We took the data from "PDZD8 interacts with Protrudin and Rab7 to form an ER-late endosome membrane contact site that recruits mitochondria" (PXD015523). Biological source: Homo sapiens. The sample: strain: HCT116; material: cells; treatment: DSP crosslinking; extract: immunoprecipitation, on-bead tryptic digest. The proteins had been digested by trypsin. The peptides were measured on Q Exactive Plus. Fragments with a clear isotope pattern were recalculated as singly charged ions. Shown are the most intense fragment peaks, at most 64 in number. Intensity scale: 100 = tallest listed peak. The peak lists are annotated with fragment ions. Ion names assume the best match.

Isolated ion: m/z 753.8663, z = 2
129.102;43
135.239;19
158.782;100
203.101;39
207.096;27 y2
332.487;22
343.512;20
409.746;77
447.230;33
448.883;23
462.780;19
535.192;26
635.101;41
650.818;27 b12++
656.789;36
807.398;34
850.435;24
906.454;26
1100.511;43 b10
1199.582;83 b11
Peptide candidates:
  KLEDPQSSSQVTTS (low)